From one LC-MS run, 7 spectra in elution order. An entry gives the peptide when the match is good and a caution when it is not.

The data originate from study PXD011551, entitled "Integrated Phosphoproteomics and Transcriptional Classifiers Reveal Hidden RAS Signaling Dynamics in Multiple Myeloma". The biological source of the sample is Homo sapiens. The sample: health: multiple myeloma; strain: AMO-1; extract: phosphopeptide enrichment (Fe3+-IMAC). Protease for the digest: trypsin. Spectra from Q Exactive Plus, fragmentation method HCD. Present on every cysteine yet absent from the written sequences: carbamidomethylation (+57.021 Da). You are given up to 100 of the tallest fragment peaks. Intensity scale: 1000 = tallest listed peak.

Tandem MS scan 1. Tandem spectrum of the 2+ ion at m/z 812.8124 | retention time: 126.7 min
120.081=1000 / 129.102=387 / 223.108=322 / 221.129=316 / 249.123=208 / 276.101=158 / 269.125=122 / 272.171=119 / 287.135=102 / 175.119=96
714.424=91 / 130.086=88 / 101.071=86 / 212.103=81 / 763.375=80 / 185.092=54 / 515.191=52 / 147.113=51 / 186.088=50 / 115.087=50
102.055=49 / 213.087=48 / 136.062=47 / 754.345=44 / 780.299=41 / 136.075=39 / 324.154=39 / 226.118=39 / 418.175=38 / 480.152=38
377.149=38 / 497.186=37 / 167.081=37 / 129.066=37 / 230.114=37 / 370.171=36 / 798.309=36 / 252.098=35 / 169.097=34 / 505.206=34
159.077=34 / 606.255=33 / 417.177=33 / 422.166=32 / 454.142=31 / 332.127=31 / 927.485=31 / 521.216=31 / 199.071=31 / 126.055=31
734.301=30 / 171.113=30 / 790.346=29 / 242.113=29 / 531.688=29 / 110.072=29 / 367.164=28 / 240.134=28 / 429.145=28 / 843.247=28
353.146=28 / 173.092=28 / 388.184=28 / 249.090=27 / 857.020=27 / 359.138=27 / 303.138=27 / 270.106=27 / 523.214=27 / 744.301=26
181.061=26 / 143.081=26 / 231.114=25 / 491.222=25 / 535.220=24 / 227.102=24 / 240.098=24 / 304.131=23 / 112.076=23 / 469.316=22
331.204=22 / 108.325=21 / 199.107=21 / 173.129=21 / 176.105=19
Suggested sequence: AGM(ox)TSS(ph)PDATTGQTFG, tentative; or AGM(ox)TSSPDAT(ph)TGQTFG, speculative; or AGM(ox)TSSPDATT(ph)GQTFG, speculative; or AGM(ox)TS(ph)SPDATTGQTFG, speculative
Same sequence; the site is what is uncertain.
Peak assignments for the first candidate:
ion	m/z
y2	223.108
y3	324.154
b2	129.066
b3	276.101
b4	377.149
y5-H2O	491.222
b3-CH4SO	212.103
b4-H2O	359.138
a2	101.071
internal-TGQ-H2O	269.125
internal-TGQ	287.135
internal-TTGQ	388.184
imm. F	120.081

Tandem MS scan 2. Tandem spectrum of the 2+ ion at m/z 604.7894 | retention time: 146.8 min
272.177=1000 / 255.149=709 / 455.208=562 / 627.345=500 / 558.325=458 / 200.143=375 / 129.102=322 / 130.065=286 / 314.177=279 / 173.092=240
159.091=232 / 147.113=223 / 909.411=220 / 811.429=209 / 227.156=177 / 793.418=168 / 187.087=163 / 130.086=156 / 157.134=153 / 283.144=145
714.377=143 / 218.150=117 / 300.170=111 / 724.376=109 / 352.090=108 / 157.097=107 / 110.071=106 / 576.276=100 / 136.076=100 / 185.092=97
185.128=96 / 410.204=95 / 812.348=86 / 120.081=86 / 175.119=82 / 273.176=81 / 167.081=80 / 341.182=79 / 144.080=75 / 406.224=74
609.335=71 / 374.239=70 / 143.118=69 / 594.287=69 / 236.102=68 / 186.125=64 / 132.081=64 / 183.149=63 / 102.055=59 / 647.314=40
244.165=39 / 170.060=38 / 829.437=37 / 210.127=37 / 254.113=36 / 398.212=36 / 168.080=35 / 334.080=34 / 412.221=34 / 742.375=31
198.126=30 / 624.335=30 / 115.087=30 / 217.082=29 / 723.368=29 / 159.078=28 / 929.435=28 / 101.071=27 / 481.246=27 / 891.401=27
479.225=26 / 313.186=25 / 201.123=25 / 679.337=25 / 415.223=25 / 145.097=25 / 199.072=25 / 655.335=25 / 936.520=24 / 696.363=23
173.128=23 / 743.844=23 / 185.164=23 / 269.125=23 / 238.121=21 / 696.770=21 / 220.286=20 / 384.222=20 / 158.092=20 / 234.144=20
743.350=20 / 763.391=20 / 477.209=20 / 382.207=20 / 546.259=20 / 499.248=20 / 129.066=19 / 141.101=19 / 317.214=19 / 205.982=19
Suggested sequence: WLPSS(ph)PSGVAK, firm
Elemental formula: C52H82N13O18P; Calculated mass: 1207.5638 Da; Order not shown by the fragments: W1-L2, S4-S5, P6-S7
Peak assignments:
ion	m/z
y1	147.113
y2	218.150
y3	317.214
y4	374.239
y6	558.325
y8	812.348
y9	909.411
y9++	455.208
b2	300.170
y1-H2O	129.102
y1-NH3	130.086
y2-NH3	201.123
y7-H3PO4	627.345
y7-H3PO4++	314.177
y8-H3PO4	714.377
y9-H3PO4	811.429
y9-H2O	891.401
y9-H3PO4++	406.224
a2	272.177
internal-GV	157.097
internal-PS-H2O	167.081
internal-PS	185.092
internal-PSS(ph)-H2O	334.080
internal-PSGV	341.182
internal-PSS(ph)	352.090
internal-PSGVA	412.221
imm. W	159.091

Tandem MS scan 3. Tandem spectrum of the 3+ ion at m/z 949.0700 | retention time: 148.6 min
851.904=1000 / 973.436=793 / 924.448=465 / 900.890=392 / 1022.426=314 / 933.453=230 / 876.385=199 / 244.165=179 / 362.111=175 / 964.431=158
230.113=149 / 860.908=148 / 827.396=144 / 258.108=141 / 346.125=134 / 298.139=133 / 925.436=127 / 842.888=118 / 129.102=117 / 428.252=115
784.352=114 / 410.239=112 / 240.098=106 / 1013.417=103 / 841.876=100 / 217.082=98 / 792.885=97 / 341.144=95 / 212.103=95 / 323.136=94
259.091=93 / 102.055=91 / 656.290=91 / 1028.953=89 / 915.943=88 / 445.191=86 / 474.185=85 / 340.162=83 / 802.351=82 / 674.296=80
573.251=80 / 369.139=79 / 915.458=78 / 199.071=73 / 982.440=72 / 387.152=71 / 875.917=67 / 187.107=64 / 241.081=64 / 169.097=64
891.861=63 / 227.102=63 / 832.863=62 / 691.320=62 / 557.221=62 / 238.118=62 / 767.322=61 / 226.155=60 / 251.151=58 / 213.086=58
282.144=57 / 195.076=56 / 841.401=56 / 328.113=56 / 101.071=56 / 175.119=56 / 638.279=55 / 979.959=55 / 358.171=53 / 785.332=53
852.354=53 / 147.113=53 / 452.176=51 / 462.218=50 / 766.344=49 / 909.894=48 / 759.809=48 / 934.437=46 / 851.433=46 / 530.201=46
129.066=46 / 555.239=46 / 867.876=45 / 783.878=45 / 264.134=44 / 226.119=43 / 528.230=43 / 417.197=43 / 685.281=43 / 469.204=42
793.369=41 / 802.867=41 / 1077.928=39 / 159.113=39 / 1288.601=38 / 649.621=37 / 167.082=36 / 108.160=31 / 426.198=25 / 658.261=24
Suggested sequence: VSEEQTQPPS(ph)PAGAGMSTAMGRS(ph)PSPK, speculative; or VSEEQTQPPS(ph)PAGAGMS(ph)TAMGRSPSPK, speculative; or VSEEQTQPPS(ph)PAGAGMST(ph)AMGRSPSPK, speculative; or VSEEQTQPPS(ph)PAGAGMSTAMGRSPS(ph)PK, speculative
Same sequence; the site is what is uncertain.
Peak assignments for the first candidate:
ion	m/z
y1	147.113
y2	244.165
y4	428.252
y17++	841.876
y20++	1022.426
b2	187.107
b4	445.191
b5	573.251
b6	674.296
b7	802.351
y1-H2O	129.102
y2-H2O	226.155
y4-H2O	410.239
y13-H3PO4	1288.601
y13-NH3++	685.281
y17-H3PO4++	792.885
y17-H2O++	832.863
y18-H3PO4++	876.385
y20-H3PO4++	973.436
y20-H2O++	1013.417
y21-NH3++	1077.928
b2-H2O	169.097
b3-H2O	298.139
b5-H2O	555.239
b6-H2O	656.290
b7-H2O	784.352
b7-NH3	785.332
a2	159.113
a4	417.197
internal-PAG	226.119
internal-PSP-H2O	264.134
internal-PSP	282.144
internal-SEE-H2O	328.113
internal-QTQ-H2O	340.162
internal-SEE	346.125
internal-QTQ	358.171
internal-PPS(ph)	362.111
internal-EEQ-H2O	369.139
internal-EEQ	387.152
internal-SEEQ	474.185
internal-PPS(ph)PA	530.201
imm. Q	101.071
imm. E	102.055

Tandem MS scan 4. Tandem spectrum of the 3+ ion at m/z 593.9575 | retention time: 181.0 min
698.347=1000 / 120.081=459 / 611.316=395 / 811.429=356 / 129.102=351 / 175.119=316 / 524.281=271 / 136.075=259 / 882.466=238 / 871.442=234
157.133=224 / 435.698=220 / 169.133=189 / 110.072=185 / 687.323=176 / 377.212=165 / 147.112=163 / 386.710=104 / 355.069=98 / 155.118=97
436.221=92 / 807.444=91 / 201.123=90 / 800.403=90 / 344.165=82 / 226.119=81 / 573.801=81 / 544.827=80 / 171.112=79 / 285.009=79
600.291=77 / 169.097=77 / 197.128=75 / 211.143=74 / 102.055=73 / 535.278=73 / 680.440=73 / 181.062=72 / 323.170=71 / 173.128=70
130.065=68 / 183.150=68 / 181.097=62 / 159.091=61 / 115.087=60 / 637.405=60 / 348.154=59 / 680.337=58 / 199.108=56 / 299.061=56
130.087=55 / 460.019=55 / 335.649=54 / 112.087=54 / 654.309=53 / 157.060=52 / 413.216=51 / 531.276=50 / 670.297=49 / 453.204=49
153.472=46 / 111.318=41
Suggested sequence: NM(ox)RLS(ph)SLALSSFTTR, tentative; or NM(ox)RLSS(ph)LALSSFTTR, speculative
Same sequence; the site is what is uncertain.
Peak assignments for the first candidate:
ion	m/z
y1	175.119
y3	377.212
y4	524.281
y5	611.316
y6	698.347
y7	811.429
y8	882.466
b4	531.276
y6-H2O	680.337
b5-H3PO4	600.291
b6-H3PO4	687.323
b6-H3PO4++	344.165
b7-H3PO4	800.403
b8-H3PO4	871.442
b8-H3PO4++	436.221
internal-SL-CO	173.128
internal-SL	201.123
imm. R-NH3	112.087
imm. F	120.081

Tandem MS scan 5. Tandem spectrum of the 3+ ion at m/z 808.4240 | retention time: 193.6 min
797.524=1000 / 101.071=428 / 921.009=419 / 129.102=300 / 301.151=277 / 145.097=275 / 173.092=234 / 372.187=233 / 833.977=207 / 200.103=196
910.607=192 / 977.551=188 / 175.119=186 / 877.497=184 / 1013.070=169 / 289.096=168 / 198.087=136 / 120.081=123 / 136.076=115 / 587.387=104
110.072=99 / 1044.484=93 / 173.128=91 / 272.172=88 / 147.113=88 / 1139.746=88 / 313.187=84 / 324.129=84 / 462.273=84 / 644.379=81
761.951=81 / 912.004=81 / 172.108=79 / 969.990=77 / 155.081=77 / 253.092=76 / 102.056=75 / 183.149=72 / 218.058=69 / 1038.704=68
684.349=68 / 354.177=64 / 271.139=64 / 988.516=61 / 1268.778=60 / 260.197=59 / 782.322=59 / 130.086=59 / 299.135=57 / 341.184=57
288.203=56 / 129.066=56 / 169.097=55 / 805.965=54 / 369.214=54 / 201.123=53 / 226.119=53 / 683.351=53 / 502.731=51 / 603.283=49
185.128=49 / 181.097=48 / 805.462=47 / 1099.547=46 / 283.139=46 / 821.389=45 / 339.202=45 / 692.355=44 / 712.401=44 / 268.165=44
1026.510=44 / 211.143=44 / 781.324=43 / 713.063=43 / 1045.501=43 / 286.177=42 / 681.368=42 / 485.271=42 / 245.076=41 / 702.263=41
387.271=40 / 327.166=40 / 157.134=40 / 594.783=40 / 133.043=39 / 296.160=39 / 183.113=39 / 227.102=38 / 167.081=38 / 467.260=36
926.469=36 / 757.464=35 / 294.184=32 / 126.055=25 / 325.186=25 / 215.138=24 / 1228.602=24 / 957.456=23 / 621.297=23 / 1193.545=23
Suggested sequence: TAQALSSGSGS(ph)QETKIPISLVLR, good; or TAQALSSGS(ph)GSQETKIPISLVLR, speculative
Same sequence; the site is what is uncertain.
Elemental formula: C100H176N29O38P; Calculated mass: 2422.2469 Da; Order not shown by the fragments: T1-A2, S6-E13, P17-I18, S19-L20
Peak assignments for the first candidate:
ion	m/z
y1	175.119
y2	288.203
y3	387.271
y5	587.387
y7	797.524
y8	910.607
y9	1038.704
y10	1139.746
y18++	969.990
b2	173.092
b3	301.151
b4	372.187
b5	485.271
y14-H3PO4++	761.951
y15-H3PO4++	805.462
y16-H3PO4++	833.977
y17-H3PO4++	877.497
y18-H3PO4++	921.009
y19-H3PO4++	977.551
y20-H3PO4++	1013.070
b2-H2O	155.081
b3-H2O	283.139
b4-H2O	354.177
b5-H2O	467.260
a2	145.097
internal-AL-CO	157.134
internal-AQ-CO	172.108
internal-LS-CO	173.128
internal-LS-H2O	183.113
internal-IP-CO	183.149
internal-AL	185.128
internal-AQ	200.103
internal-LS	201.123
internal-IP	211.143
internal-AQA	271.139
internal-QAL	313.187
imm. Q	101.071
imm. E	102.056
y15-H3PO4++ isotope	805.965

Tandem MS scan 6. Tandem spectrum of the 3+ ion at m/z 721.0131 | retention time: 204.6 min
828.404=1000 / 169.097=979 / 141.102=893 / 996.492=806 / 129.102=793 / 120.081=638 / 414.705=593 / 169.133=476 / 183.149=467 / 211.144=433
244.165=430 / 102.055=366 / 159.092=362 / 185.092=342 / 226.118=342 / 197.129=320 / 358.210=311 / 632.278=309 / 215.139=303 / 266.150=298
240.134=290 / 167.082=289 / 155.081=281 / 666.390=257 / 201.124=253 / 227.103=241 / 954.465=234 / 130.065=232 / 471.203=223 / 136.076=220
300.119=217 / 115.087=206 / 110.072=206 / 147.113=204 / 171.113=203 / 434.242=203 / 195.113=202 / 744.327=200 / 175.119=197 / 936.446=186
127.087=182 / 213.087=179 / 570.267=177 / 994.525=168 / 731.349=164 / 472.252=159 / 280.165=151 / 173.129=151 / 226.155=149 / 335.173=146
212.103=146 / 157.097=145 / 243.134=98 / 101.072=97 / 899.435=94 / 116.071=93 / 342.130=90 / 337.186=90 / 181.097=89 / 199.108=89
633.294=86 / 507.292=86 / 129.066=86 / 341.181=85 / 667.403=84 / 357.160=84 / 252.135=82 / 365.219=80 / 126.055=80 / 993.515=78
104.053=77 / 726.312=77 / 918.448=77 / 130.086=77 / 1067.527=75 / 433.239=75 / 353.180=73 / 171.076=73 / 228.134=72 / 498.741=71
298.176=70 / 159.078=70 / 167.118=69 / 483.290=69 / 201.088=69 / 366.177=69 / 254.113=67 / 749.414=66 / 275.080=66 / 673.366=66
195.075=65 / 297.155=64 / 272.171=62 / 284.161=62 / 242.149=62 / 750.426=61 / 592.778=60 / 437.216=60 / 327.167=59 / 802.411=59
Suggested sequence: GLSSGWSS(ph)PLLPAPVCNPNK, tentative; or GLS(ph)SGWSSPLLPAPVCNPNK, speculative; or GLSSGWS(ph)SPLLPAPVCNPNK, speculative; or GLSS(ph)GWSSPLLPAPVCNPNK, speculative
Same sequence; the site is what is uncertain.
Peak assignments for the first candidate:
ion	m/z
y1	147.113
y3	358.210
y4	472.252
y5	632.278
y6	731.349
y6++	366.177
y7	828.404
y7++	414.705
y8	899.435
y9	996.492
y9++	498.741
b2	171.113
y1-H2O	129.102
y1-NH3	130.086
y3-NH3	341.181
b3-H2O	240.134
b4-H2O	327.167
b6-H2O	570.267
b8-H3PO4	744.327
b10-H3PO4	954.465
internal-PAP	266.150
internal-PVC	357.160
internal-PAPV	365.219
internal-PVCN	471.203
imm. W	159.092

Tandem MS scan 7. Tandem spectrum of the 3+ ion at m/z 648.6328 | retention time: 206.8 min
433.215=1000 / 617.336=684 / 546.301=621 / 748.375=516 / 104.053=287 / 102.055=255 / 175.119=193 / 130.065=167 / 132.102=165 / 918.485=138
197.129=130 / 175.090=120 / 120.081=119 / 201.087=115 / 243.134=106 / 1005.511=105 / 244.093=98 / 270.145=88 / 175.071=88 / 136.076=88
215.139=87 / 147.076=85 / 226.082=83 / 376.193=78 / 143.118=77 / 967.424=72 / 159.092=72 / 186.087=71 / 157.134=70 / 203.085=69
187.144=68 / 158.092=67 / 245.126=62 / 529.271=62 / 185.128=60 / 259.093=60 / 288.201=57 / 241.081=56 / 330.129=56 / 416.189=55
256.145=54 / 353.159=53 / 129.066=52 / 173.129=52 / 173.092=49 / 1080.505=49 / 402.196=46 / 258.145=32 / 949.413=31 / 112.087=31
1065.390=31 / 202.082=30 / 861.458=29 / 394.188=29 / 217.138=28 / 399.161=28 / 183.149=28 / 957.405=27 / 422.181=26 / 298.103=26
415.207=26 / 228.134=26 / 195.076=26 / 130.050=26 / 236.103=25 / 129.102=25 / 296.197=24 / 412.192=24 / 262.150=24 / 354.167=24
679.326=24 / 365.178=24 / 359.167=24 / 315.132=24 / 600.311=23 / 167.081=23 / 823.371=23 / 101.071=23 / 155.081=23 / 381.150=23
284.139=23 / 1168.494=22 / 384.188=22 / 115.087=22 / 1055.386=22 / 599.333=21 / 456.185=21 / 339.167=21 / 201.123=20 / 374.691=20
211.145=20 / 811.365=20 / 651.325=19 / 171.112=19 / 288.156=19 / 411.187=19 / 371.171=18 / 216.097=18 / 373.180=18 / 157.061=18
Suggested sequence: SSLNSS(ph)PWSGLMALGNSR, fair; or SSLNS(ph)SPWSGLMALGNSR, speculative
Same sequence; the site is what is uncertain.
Peak assignments for the first candidate:
ion	m/z
y1	175.119
y2	262.150
y3	376.193
y4	433.215
y5	546.301
y6	617.336
y7	748.375
y7++	374.691
y8	861.458
y9	918.485
y10	1005.511
b2	175.071
b3	288.156
b4	402.196
y1-NH3	158.092
y2-NH3	245.126
y3-NH3	359.167
y4-H2O	415.207
y4-NH3	416.189
y5-NH3	529.271
y6-H2O	599.333
y6-NH3	600.311
b2-H2O	157.061
b3-H2O	270.145
b4-H2O	384.188
b10-H2O	1065.390
a2	147.076
internal-GL-CO	143.118
internal-AL-CO	157.134
internal-GL	171.112
internal-SL-CO	173.129
internal-MA-CO	175.090
internal-AL	185.128
internal-SL	201.123
internal-NS	202.082
internal-MA	203.085
internal-LN	228.134
internal-PW-CO	256.145
internal-SGL	258.145
internal-PW	284.139
internal-PWS-H2O	353.159
internal-PWS	371.171
imm. M	104.053
imm. R-NH3	112.087
imm. W	159.092